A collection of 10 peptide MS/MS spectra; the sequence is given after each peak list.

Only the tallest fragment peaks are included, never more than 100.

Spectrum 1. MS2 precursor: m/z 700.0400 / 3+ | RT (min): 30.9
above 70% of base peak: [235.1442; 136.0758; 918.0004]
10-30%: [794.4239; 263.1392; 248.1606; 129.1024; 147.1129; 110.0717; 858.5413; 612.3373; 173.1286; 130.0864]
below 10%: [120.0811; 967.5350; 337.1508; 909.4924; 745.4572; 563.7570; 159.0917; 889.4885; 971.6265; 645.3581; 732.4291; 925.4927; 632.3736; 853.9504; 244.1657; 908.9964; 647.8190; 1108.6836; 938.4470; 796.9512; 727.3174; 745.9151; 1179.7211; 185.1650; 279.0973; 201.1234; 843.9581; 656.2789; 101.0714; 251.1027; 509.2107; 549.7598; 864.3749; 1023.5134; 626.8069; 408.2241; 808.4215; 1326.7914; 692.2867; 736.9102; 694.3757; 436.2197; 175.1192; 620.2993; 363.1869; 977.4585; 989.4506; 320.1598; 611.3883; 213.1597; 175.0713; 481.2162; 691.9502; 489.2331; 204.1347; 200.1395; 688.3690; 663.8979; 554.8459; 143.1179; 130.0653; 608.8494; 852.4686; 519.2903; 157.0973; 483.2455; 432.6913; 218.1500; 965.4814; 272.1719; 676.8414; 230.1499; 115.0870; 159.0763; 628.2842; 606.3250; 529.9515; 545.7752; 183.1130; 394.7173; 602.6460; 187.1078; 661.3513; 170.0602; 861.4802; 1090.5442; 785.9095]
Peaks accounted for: 147.1129 (y1), 248.1606 (y2), 363.1869 (y3), 519.2903 (y4), 632.3736 (y5), 745.4572 (y6), 858.5413 (y7), 971.6265 (y8), 1108.6836 (y9), 554.8459 (y9(2+)), 1179.7211 (y10), 1326.7914 (y11), 663.8979 (y11(2+)), 732.4291 (y12(2+)), 796.9512 (y13(2+)), 889.4885 (y15(2+)), 918.0004 (y16(2+)), 612.3373 (y16(3+)), 967.5350 (y17(2+)), 645.3581 (y17(3+)), 263.1392 (b2), 320.1598 (b3), 989.4506 (b9), 563.7570 (b10(2+)), 620.2993 (b11(2+)), 676.8414 (b12(2+)), 925.4927 (b16(2+)), 129.1024 (y1-H2O), 130.0864 (y1-NH3), 230.1499 (y2-H2O), 852.4686 (y14-NH3(2+)), 908.9964 (y16-H2O(2+)), 909.4924 (y16-NH3(2+)), 235.1442 (a2), 157.0973 (internal VG), 101.0714 (Imm-Q), 110.0717 (Imm-H), 120.0811 (Imm-F), 136.0758 (Imm-Y)
Best match: YVGGQEHFAHLLILRDTK selected as M+1 0.90
Explained intensity: 70%

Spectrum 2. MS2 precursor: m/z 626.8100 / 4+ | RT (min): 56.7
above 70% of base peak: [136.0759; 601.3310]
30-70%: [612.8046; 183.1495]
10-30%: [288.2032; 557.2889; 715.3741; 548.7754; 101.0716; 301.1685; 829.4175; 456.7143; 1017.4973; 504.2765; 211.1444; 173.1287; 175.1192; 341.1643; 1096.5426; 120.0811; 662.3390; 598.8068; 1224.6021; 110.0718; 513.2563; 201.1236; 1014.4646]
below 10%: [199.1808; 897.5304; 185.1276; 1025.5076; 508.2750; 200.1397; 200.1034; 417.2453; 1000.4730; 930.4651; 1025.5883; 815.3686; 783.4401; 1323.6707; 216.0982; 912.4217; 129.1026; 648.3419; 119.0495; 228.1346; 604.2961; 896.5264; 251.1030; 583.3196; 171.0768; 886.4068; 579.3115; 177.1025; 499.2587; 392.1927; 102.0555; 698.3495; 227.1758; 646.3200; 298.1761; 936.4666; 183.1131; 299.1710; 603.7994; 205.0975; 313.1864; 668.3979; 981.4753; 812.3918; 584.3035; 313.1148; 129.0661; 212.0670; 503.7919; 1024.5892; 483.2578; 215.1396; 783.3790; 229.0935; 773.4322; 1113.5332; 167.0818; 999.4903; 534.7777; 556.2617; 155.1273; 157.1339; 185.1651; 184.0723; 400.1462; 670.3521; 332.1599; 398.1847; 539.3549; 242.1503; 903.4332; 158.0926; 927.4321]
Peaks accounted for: 175.1192 (y1), 288.2032 (y2), 417.2453 (y3), 504.2765 (y4), 601.3310 (y5), 301.1685 (y5(2+)), 715.3741 (y6), 829.4175 (y7), 930.4651 (y8), 1017.4973 (y9), 211.1444 (b2), 298.1761 (b3), 483.2578 (b5), 646.3200 (b6), 783.3790 (b7), 392.1927 (b7(2+)), 912.4217 (b8), 456.7143 (b8(2+)), 1025.5076 (b9), 513.2563 (b9(2+)), 1096.5426 (b10), 548.7754 (b10(2+)), 1224.6021 (b11), 612.8046 (b11(2+)), 1323.6707 (b12), 662.3390 (b12(2+)), 1000.4730 (b18(2+)), 158.0926 (y1-NH3), 583.3196 (y5-H2O), 584.3035 (y5-NH3), 698.3495 (y6-NH3), 812.3918 (y7-NH3), 999.4903 (y9-H2O), 603.7994 (b11-H2O(2+)), 604.2961 (b11-NH3(2+)), 183.1495 (a2), 157.1339 (internal LA-CO), 173.1287 (internal LS-CO), 183.1131 (internal LS-H2O), 185.1276 (internal LA), 200.1034 (internal AQ), 200.1397 (internal QV-CO), 201.1236 (internal LS), 216.0982 (internal TN), 228.1346 (internal QV), 229.0935 (internal NN), 251.1030 (internal YS), 299.1710 (internal AQV), 313.1864 (internal LAQ), 101.0716 (Imm-Q), 102.0555 (Imm-E), 110.0718 (Imm-H), 136.0759 (Imm-Y)
Best match: PLSNAYHELAQVYSTNNPSELR selected as M+1 0.90
Explained intensity: 75%

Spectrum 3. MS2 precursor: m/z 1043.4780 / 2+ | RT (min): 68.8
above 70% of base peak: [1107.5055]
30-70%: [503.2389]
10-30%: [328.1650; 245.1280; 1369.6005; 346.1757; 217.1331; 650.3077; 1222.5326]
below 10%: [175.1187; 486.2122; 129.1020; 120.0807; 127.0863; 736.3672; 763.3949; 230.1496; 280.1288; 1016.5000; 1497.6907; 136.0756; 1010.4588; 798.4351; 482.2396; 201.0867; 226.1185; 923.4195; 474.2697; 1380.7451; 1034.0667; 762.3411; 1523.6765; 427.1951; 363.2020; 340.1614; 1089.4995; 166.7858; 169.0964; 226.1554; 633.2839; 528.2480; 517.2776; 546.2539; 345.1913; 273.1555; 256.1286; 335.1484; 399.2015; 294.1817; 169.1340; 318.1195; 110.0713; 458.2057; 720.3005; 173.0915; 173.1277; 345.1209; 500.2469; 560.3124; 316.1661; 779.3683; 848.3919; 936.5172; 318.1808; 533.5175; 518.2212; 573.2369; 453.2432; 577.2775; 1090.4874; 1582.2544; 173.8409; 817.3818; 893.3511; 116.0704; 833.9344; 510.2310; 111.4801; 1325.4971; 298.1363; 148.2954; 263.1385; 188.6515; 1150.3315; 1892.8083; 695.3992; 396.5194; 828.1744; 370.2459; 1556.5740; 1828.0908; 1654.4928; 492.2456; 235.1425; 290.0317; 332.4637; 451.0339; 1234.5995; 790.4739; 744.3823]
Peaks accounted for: 175.1187 (y1), 335.1484 (y2), 503.2389 (y4), 650.3077 (y5), 763.3949 (y6), 923.4195 (y7), 1010.4588 (y8), 1107.5055 (y9), 1222.5326 (y10), 1369.6005 (y11), 201.0867 (b2), 298.1363 (b3), 546.2539 (b5), 318.1195 (y2-NH3), 486.2122 (y4-NH3), 633.2839 (y5-NH3), 1089.4995 (y9-H2O), 1090.4874 (y9-NH3), 1523.6765 (y12-NH3), 762.3411 (y12-NH3(2+)), 280.1288 (b3-H2O), 427.1951 (b4-H2O), 528.2480 (b5-H2O), 173.0915 (a2), 169.0964 (internal AP), 217.1331 (internal PF-CO), 245.1280 (internal PF), 273.1555 (internal TK(carb)), 316.1661 (internal APF), 328.1650 (internal PFT-H2O), 345.1209 (internal PSC(cam)), 346.1757 (internal PFT), 458.2057 (internal PSC(cam)L), 517.2776 (internal PFTK(carb)), 779.3683 (internal PFTK(carb)FD), 120.0807 (Imm-F)
Best match: EAPFTK(carb)FDPSC(cam)LFPAC(cam)R 0.99
Explained intensity: 70%

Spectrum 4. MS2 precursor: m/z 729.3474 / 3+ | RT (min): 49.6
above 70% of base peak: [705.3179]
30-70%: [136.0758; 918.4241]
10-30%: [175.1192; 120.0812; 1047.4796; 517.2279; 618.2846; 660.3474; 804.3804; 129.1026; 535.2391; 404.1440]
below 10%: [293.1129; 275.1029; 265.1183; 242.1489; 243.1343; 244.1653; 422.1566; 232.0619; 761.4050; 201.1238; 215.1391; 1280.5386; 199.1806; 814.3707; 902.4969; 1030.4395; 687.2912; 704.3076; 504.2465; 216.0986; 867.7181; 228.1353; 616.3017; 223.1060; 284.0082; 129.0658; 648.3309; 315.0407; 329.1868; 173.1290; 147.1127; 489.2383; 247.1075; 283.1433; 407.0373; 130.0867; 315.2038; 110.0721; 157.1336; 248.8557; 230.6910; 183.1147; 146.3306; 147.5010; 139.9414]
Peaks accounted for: 175.1192 (y1), 504.2465 (y4), 618.2846 (y5), 705.3179 (y6), 804.3804 (y7), 918.4241 (y8), 1047.4796 (y9), 293.1129 (b2), 422.1566 (b3), 535.2391 (b4), 648.3309 (b5), 761.4050 (b6), 1030.4395 (y9-NH3), 1280.5386 (y11-NH3), 704.3076 (y12-H2O(2+)), 275.1029 (b2-H2O), 404.1440 (b3-H2O), 517.2279 (b4-H2O), 265.1183 (a2), 215.1391 (internal EI-CO), 216.0986 (internal QS), 242.1489 (internal LQ), 243.1343 (internal EI), 136.0758 (Imm-Y)
Best match: EYEILLQSYENVSNEAER 0.99
Explained intensity: 68%

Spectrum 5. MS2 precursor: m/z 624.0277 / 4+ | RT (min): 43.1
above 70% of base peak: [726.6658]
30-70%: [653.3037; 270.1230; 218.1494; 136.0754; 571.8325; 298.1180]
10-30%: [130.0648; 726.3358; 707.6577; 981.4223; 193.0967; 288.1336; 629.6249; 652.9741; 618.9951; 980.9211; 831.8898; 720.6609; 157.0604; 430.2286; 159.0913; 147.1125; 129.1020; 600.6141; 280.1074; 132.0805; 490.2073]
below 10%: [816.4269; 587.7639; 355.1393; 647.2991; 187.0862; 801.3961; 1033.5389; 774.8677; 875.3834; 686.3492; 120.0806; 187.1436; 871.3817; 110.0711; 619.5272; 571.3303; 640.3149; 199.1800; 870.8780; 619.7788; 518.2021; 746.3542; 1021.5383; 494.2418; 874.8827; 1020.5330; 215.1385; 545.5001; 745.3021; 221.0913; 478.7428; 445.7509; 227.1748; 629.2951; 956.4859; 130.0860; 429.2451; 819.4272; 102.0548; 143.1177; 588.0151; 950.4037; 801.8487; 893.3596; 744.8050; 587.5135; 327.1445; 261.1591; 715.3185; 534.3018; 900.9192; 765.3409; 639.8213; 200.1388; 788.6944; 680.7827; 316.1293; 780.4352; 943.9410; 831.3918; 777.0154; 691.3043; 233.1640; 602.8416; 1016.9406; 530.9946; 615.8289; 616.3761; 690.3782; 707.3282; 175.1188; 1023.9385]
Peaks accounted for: 147.1125 (y1), 218.1494 (y2), 430.2286 (y4), 690.3782 (y6), 819.4272 (y7), 956.4859 (y8), 478.7428 (y8(2+)), 640.3149 (y10(2+)), 746.3542 (y12(2+)), 774.8677 (y13(2+)), 831.8898 (y14(2+)), 600.6141 (y15(3+)), 943.9410 (y16(2+)), 629.6249 (y16(3+)), 653.3037 (y17(3+)), 707.6577 (y18(3+)), 530.9946 (y18(4+)), 726.6658 (y19(3+)), 788.6944 (y20(3+)), 316.1293 (b2), 129.1020 (y1-H2O), 130.0860 (y1-NH3), 200.1388 (y2-H2O), 298.1180 (b2-H2O), 355.1393 (b3-H2O), 518.2021 (b4-H2O), 893.3596 (b15-H2O(2+)), 950.4037 (b16-NH3(2+)), 1023.9385 (b17-NH3(2+)), 102.0548 (a1), 288.1336 (a2), 619.5272 (prec-H2O(4+)), 619.7788 (prec-NH3(4+)), 193.0967 (internal GY-CO), 221.0913 (internal GY), 233.1640 (internal LF-CO), 261.1591 (internal LF), 110.0711 (Imm-H), 120.0806 (Imm-F), 136.0754 (Imm-Y), 159.0913 (Imm-W)
Best match: EWGYASHNGPDHWHELFPN(deam)AK 0.99
Explained intensity: 53%

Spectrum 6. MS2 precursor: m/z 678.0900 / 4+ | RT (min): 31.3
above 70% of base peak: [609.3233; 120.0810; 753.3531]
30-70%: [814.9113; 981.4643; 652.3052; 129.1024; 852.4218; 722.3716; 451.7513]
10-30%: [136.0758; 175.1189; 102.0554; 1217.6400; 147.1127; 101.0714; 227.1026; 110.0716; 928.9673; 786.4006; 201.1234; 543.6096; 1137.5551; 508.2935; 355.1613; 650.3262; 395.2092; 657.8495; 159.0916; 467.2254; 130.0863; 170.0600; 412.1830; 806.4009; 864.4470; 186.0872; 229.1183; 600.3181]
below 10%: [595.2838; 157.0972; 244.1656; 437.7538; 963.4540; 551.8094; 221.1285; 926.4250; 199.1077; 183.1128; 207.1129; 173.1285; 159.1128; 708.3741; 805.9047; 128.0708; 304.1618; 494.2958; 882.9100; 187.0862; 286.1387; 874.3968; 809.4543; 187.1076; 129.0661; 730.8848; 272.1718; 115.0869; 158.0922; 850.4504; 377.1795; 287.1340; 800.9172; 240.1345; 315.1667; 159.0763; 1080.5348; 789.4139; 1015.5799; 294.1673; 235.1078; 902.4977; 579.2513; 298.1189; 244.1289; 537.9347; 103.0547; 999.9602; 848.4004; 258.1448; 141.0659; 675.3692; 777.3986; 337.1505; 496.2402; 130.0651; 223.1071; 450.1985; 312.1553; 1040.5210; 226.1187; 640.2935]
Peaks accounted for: 175.1189 (y1), 304.1618 (y2), 467.2254 (y3), 595.2838 (y4), 652.3052 (y5), 753.3531 (y6), 377.1795 (y6(2+)), 852.4218 (y7), 981.4643 (y8), 1080.5348 (y9), 1137.5551 (y10), 294.1673 (b2), 675.3692 (b6), 789.4139 (b7), 395.2092 (b7(2+)), 902.4977 (b8), 451.7513 (b8(2+)), 1015.5799 (b9), 508.2935 (b9(2+)), 551.8094 (b10(2+)), 1217.6400 (b11), 609.3233 (b11(2+)), 657.8495 (b12(2+)), 722.3716 (b13(2+)), 786.4006 (b14(2+)), 814.9113 (b15(2+)), 543.6096 (b15(3+)), 864.4470 (b16(2+)), 928.9673 (b17(2+)), 158.0922 (y1-NH3), 287.1340 (y2-NH3), 450.1985 (y3-NH3), 963.4540 (y8-H2O), 600.3181 (b11-H2O(2+)), 777.3986 (b14-H2O(2+)), 805.9047 (b15-H2O(2+)), 806.4009 (b15-NH3(2+)), 129.1024 (internal GV-CO), 141.0659 (internal TG-H2O), 157.0972 (internal GV), 159.0763 (internal TG), 173.1285 (internal LS-CO), 183.1128 (internal LS-H2O), 186.0872 (internal QG), 199.1077 (internal PE-CO), 201.1234 (internal LS), 227.1026 (internal PE), 229.1183 (internal VE), 240.1345 (internal VTG-H2O), 258.1448 (internal VTG), 286.1387 (internal GVE), 337.1505 (internal PEQ-H2O), 355.1613 (internal PEQ), 412.1830 (internal PEQG), 640.2935 (internal PEQGVE), 101.0714 (Imm-Q), 102.0554 (Imm-E), 110.0716 (Imm-H), 136.0758 (Imm-Y)
Best match: HRQGPVNLLSDPEQGVEVTGQYER selected as M+1 0.90
Explained intensity: 76%

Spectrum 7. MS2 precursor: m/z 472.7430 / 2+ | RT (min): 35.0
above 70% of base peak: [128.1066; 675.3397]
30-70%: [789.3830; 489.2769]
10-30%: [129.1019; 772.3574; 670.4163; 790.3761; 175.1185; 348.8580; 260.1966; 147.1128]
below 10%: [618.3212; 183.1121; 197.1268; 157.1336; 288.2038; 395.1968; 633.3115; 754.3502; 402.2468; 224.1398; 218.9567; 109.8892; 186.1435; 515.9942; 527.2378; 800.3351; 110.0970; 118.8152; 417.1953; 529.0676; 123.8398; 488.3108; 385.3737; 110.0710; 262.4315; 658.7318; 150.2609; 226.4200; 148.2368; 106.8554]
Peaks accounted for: 175.1185 (y1), 288.2038 (y2), 402.2468 (y3), 489.2769 (y4), 618.3212 (y5), 675.3397 (y6), 789.3830 (y7), 395.1968 (y7(2+)), 772.3574 (y7-NH3), 128.1066 (a1)
Best match: (ac)-LNGESNLR 0.99
Explained intensity: 62%

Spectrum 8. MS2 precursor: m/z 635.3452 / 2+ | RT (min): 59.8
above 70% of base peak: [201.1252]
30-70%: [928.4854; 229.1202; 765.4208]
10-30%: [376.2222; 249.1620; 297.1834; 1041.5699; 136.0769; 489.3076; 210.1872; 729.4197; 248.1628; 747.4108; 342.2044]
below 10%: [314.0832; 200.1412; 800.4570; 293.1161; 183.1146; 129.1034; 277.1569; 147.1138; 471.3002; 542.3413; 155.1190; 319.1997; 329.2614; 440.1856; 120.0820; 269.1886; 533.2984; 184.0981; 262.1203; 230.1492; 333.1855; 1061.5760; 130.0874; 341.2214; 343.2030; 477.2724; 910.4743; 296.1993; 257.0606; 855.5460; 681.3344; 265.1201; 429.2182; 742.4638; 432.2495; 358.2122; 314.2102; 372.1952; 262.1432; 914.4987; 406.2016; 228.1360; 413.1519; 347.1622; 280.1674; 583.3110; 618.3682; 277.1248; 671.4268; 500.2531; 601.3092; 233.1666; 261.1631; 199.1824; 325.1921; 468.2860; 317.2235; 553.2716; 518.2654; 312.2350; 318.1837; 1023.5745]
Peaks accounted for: 147.1138 (y1), 248.1628 (y2), 319.1997 (y3), 376.2222 (y4), 489.3076 (y5), 765.4208 (y7), 928.4854 (y8), 1041.5699 (y9), 229.1202 (b2), 342.2044 (b3), 129.1034 (y1-H2O), 130.0874 (y1-NH3), 230.1492 (y2-H2O), 358.2122 (y4-H2O), 471.3002 (y5-H2O), 618.3682 (y6-H2O), 747.4108 (y7-H2O), 910.4743 (y8-H2O), 201.1252 (a2), 314.2102 (a3), 233.1666 (internal FL-CO), 249.1620 (internal LY-CO), 261.1631 (internal FL), 265.1201 (internal YE-CO), 277.1569 (internal LY), 293.1161 (internal YE), 318.1837 (internal FLG), 343.2030 (internal LGAT), 406.2016 (internal LYE), 440.1856 (internal YEF), 553.2716 (internal LYEF), 120.0820 (Imm-F), 136.0769 (Imm-Y)
Best match: N(deam)LLYEFLGATK 0.99
Explained intensity: 72%

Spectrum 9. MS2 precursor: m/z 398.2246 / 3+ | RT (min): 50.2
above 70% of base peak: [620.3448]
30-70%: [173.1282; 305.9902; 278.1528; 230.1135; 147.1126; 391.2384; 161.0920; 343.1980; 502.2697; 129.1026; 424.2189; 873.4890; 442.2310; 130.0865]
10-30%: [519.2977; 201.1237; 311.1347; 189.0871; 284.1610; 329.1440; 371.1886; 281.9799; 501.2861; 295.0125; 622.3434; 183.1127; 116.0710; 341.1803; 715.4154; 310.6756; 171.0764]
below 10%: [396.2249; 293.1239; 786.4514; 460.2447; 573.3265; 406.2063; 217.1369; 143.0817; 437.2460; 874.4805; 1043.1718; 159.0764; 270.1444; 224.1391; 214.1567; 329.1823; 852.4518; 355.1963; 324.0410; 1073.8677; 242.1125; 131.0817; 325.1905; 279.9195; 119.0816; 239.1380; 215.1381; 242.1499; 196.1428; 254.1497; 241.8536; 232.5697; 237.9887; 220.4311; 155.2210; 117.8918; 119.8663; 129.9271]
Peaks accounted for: 147.1126 (y1), 278.1528 (y2), 391.2384 (y3), 519.2977 (y4), 620.3448 (y5), 310.6756 (y5(2+)), 189.0871 (b2), 460.2447 (b5), 573.3265 (b6), 129.1026 (y1-H2O), 130.0865 (y1-NH3), 501.2861 (y4-H2O), 502.2697 (y4-NH3), 715.4154 (y6-H2O), 786.4514 (y7-H2O), 873.4890 (y8-H2O), 874.4805 (y8-NH3), 437.2460 (y8-H2O(2+)), 171.0764 (b2-H2O), 284.1610 (b3-H2O), 371.1886 (b4-H2O), 442.2310 (b5-H2O), 161.0920 (a2), 131.0817 (internal SA-CO), 159.0764 (internal SA), 173.1282 (internal SL-CO), 183.1127 (internal SL-H2O), 201.1237 (internal SL), 214.1567 (internal QL-CO), 215.1381 (internal LT), 230.1135 (internal TQ), 242.1499 (internal QL), 325.1905 (internal LTQ-H2O), 343.1980 (internal LTQ)
Best match: TSLSALTQLMK 0.99
Explained intensity: 71%

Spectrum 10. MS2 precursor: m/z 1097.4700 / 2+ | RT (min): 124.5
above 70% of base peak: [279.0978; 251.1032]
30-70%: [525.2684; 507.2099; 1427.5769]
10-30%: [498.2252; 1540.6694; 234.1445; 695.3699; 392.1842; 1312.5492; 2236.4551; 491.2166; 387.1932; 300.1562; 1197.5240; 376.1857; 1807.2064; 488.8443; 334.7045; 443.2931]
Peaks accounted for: 234.1445 (y2), 525.2684 (y4), 695.3699 (y6), 1197.5240 (y10), 1312.5492 (y11), 1427.5769 (y12), 1540.6694 (y13), 279.0978 (b2), 392.1842 (b3), 507.2099 (b4), 251.1032 (a2), 300.1562 (internal Q(deam)GI), 376.1857 (internal LDF), 491.2166 (internal DFLD)
Best match: DYLDFLDDEEDQ(deam)GIYQSK 0.99
Explained intensity: 82%

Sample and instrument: This one is from Homo sapiens. Proteins were subjected to digestion with trypsin. Fragmentation used: HCD.